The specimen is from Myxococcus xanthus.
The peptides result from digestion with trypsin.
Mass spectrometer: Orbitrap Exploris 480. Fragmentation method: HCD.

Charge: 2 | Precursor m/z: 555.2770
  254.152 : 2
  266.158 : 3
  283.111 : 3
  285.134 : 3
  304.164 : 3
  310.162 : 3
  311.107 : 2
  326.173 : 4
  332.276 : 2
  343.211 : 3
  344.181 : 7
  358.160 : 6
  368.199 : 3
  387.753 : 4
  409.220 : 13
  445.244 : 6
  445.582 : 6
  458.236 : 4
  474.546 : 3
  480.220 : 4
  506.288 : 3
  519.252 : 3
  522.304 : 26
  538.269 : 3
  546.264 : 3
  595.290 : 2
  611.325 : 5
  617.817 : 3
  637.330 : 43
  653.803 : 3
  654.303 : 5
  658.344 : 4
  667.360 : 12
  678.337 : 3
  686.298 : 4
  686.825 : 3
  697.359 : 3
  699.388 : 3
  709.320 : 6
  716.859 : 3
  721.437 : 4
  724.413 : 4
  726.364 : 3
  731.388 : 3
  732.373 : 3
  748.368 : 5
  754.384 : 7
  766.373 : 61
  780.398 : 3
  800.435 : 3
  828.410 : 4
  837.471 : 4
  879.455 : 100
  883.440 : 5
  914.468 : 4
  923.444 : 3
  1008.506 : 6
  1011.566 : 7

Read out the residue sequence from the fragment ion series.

The neutral mass is 1108.539 Da for the 2+ precursor at m/z 555.2770.

y ladder (C-terminus first), start = water + proton (19.018):
y? 409.220: +390.202 = a gap, not read here
y? 522.304: +113.084 = L/I
y? 637.330: +115.026 = D
y? 766.373: +129.043 = E
y? 879.455: +113.082 = L/I
y? 1008.506: +129.051 = E
Subtracting the last y ion from MH+: 101.04 = T

Result: TELEDL{390.202}, incomplete where a mass is shown. Leu and Ile weigh the same, so both are written L.

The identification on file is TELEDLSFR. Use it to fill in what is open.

The gap of 390.202 is SFR, calculated 390.202.
The whole peptide comes to 1108.540 Da, against 1108.539 measured.

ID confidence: near certain
Peak labels: 310.162 (y5-H2O++), 326.173 (b3-H2O+), 344.181 (b3+), 358.160 (internal-LED), 409.220 (y3+), 522.304 (y4+), 637.330 (y5+), 748.368 (y6-H2O+), 766.373 (y6+), 879.455 (y7+), 1008.506 (y8+)